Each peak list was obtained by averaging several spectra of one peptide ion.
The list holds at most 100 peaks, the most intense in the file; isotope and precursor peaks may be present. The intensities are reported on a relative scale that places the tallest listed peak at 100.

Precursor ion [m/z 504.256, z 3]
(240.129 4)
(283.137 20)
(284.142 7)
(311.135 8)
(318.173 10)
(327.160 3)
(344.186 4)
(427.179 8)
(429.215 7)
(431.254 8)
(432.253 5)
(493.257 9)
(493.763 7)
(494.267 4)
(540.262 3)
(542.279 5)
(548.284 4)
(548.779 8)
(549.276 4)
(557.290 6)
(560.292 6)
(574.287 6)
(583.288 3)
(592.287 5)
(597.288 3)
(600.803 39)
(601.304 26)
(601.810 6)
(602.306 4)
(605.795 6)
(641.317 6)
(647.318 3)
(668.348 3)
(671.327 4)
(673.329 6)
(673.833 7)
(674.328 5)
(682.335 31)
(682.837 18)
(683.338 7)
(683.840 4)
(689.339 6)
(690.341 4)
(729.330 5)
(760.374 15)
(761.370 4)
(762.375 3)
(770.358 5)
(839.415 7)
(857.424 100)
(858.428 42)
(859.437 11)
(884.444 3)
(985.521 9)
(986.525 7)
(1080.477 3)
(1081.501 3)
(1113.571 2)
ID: FYSQKPAEEIGGGK
ID confidence: very strong, 99%
Modified residues: none
Chemical formula: C68H103N17O22
Theoretical neutral mass: 1509.7464 Da
Share of listed intensity explained: 90%
Marked peaks:
318.173 y4
431.254 y5 +I
560.292 y6 +E
689.339 y7 +E
760.374 y8 +A
857.424 y9 +P
429.215 y9^2
985.521 y10 +K
493.257 y10^2
1113.571 y11 +Q
557.290 y11^2
600.803 y12^2 +S
682.335 y13^2 +Y
311.135 b2 +FY
1080.477 b9
597.288 b10^2 +I
542.279 y6-18
671.327 y7-18
839.415 y9-18
548.284 y11-18^2
548.779 y11-17^2
592.287 y12-17^2
673.329 y13-18^2
283.137 a2
344.186 int(SQK)
427.179 int(PAEE)
540.262 int(PAEEI)
284.142 a2 M+1
493.763 y10^2 M+1
494.267 y10^2 M+2
549.276 y11-17^2 M+1
601.304 y12^2 M+1
601.810 y12^2 M+2
602.306 y12^2 M+3
673.833 y13-18^2 M+1
674.328 y13-18^2 M+2
682.837 y13^2 M+1
683.338 y13^2 M+2
683.840 y13^2 M+3
690.341 y7 M+1
761.370 y8 M+1
762.375 y8 M+2
858.428 y9 M+1
859.437 y9 M+2
986.525 y10 M+1

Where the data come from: Derived from Zea mays. Fragmentation used: CID.